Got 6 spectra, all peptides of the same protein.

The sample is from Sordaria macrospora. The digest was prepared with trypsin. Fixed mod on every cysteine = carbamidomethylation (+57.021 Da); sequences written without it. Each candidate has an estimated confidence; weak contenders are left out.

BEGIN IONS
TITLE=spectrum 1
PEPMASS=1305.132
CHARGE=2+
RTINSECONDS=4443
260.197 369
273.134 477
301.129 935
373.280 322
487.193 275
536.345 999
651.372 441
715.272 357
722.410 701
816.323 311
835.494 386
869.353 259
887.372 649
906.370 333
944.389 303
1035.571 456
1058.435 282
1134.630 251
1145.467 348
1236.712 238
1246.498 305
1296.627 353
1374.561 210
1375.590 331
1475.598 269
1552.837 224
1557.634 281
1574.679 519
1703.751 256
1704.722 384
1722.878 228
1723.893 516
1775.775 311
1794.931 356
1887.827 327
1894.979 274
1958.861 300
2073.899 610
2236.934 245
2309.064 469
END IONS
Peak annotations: y2 +IK at 260.197, y3 +L at 373.280, y4 +Y at 536.345, y5 +D at 651.372, y6 +A at 722.410, y7 +L at 835.494, y9 +EA at 1035.571, y10 +V at 1134.630, y16 at 1722.878, y18 +TA at 1894.979, b2 +HY at 301.129, b4 +GE at 487.193, b6 +NN at 715.272, b7 +T at 816.323, b8 +A at 887.372, b9 +G at 944.389, b10 +N at 1058.435, b11 +S at 1145.467, b12 +T at 1246.498, b13 +Q at 1374.561, b14 +T at 1475.598, b15 +V at 1574.679, b16 +E at 1703.751, b18 +AL at 1887.827, b19 +A at 1958.861, b20 +D at 2073.899, b21 +Y at 2236.934, b8-H2O at 869.353, b15-NH3 at 1557.634, a2 at 273.134, precursor-NH3(2+) at 1296.627
Best match: HYGENNTAGNSTQTVEALADYLIK - 99%

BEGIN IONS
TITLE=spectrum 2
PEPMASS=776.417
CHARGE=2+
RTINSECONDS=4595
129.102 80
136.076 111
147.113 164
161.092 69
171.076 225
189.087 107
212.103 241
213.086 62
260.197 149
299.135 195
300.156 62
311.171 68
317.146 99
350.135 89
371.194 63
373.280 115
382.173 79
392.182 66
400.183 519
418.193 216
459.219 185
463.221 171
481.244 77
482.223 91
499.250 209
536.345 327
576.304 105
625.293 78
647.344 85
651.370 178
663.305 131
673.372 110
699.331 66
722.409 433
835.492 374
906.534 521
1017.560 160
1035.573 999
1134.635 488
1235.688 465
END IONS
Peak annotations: y1 +K at 147.113, y2 +I at 260.197, y3 +L at 373.280, y4 +Y at 536.345, y5 +D at 651.370, y6 +A at 722.409, y7 +L at 835.492, y8 +A at 906.534, y9 +E at 1035.573, y10 +V at 1134.635, y11 +T at 1235.688, b2 +ST at 189.087, b3 +Q at 317.146, b4 +T at 418.193, y1-H2O at 129.102, y9-H2O at 1017.560, y12-H2O(2+) at 673.372, b2-H2O at 171.076, b3-H2O at 299.135, b4-H2O at 400.183, b5-H2O at 499.250, b7-H2O at 699.331, a2 at 161.092, VEA internal at 300.156, ADY internal at 350.135, ALAD internal at 371.194, DYL internal at 392.182, LADY internal at 463.221, immonium Y at 136.076
Best match: STQTVEALADYLIK - 99%

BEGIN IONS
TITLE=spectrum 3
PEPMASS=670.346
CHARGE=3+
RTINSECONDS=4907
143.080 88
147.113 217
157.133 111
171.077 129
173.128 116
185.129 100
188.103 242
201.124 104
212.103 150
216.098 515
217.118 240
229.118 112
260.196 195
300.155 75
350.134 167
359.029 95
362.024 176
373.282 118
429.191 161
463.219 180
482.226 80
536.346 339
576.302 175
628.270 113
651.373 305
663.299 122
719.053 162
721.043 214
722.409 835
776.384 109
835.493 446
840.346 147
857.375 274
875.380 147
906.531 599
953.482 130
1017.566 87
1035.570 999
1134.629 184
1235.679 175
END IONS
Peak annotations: y1 +K at 147.113, y2 +I at 260.196, y3 +L at 373.282, y4 +Y at 536.346, y5 +D at 651.373, y6 +A at 722.409, y7 +L at 835.493, y8 +A at 906.531, y9 +E at 1035.570, y10 +V at 1134.629, y11 +T at 1235.679, b2 +NT at 216.098, b9 at 875.380, y9-H2O at 1017.566, b7-H2O at 628.270, b9-H2O at 857.375, a2 at 188.103, AL-CO internal at 157.133, TV-CO internal at 173.128, AL internal at 185.129, TV internal at 201.124, VE internal at 229.118, VEA internal at 300.155, ADY internal at 350.134, LADY internal at 463.219
Best match: NTAGNSTQTVEALADYLIK - 99%

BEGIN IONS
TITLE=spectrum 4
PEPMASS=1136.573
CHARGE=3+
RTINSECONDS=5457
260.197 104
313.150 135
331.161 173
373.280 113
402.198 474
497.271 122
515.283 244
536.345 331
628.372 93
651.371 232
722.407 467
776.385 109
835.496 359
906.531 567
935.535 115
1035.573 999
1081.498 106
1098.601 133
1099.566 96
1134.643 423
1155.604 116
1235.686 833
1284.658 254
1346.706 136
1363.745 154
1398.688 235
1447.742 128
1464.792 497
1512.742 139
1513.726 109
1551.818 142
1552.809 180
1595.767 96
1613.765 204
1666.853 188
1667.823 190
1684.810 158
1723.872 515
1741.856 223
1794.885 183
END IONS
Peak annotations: y2 +IK at 260.197, y3 +L at 373.280, y4 +Y at 536.345, y5 +D at 651.371, y6 +A at 722.407, y7 +L at 835.496, y8 +A at 906.531, y9 +E at 1035.573, y10 +V at 1134.643, y11 +T at 1235.686, y12 +Q at 1363.745, y13 +T at 1464.792, y14 +S at 1551.818, y15 +N(deam) at 1666.853, y16 +G at 1723.872, b3 +TTQ at 331.161, b4 +A at 402.198, b5 +I at 515.283, b6 +L at 628.372, b9 +VAH at 935.535, b10 +Y at 1098.601, b11 +G at 1155.604, b12 +E at 1284.658, b13 +N at 1398.688, b14 +N at 1512.742, b17 +TAG at 1741.856, y12-NH3 at 1346.706, b3-H2O at 313.150, b5-H2O at 497.271, b15-H2O at 1595.767, y14 13C at 1552.809
Best match: TTQAILVAHYGENNTAGN(deam)STQTVEALADYLIK - 85%

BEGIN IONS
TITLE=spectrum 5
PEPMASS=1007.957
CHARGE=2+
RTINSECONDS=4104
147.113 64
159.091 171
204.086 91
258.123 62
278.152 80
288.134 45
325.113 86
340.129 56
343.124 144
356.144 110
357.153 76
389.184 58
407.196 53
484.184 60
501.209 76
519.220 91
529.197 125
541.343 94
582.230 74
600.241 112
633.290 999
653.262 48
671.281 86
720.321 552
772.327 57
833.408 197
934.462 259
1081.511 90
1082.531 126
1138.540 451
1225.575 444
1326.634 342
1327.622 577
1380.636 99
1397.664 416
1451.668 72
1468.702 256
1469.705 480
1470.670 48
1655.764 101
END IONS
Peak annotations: y1 +K at 147.113, y2 +M at 278.152, y3 +E at 407.196, y5 +PE at 633.290, y6 +S at 720.321, y7 +L at 833.408, y8 +T at 934.462, y9 +F at 1081.511, y10 +G at 1138.540, y11 +S at 1225.575, y12 +T at 1326.634, y13 +A at 1397.664, y14 +A at 1468.702, y3-H2O at 389.184, y4-NH3 at 519.220, y13-NH3 at 1380.636, y14-NH3 at 1451.668, b4-H2O at 343.124, b5-H2O at 529.197, b6-H2O at 600.241, b7-H2O at 671.281, b8-H2O at 772.327, WA internal at 258.123, TW internal at 288.134, PEE internal at 356.144, immonium W at 159.091
Best match: GDSTWAATSGFTLSPEEMK - 99%

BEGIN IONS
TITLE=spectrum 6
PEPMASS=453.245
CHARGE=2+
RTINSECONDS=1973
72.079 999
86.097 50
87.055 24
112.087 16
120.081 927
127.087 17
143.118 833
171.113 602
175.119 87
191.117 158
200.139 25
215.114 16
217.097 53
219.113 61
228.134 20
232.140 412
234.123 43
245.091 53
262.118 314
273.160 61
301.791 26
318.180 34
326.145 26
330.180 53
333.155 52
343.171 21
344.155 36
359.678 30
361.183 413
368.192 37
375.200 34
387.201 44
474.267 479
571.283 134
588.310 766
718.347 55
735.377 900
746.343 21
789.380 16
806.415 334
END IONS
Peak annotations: y1 +R at 175.119, y2 +G at 232.140, y3 +E at 361.183, y4 +I at 474.267, y5 +N at 588.310, y6 +F at 735.377, y6(2+) at 368.192, y7 +A at 806.415, b2 +VA at 171.113, b3 +F at 318.180, y2-NH3 at 215.114, y3-H2O at 343.171, y3-NH3 at 344.155, y5-NH3 at 571.283, y6-NH3 at 718.347, y6-NH3(2+) at 359.678, a2 at 143.118, AF-CO internal at 191.117, NI-CO internal at 200.139, AF internal at 219.113, NI internal at 228.134, FN-CO internal at 234.123, FN internal at 262.118, AFN internal at 333.155, FNI internal at 375.200, immonium V at 72.079, immonium L/I at 86.097, immonium N at 87.055, immonium R-NH3 at 112.087, immonium F at 120.081
Best match: VAFNIEGR - 99%

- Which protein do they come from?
  Profilin (SMACR_00958, A0A8S8ZRR2).

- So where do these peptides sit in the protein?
  GDSTWAATSGFTLSPEEMK (27-45), VAFNIEGR (76-83), TTQAILVAHYGENNTAGNSTQTVEALADYLIK (99-130), HYGENNTAGNSTQTVEALADYLIK (107-130), NTAGNSTQTVEALADYLIK (112-130), STQTVEALADYLIK (117-130).

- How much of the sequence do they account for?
  59 of the 133 residues, or 44%.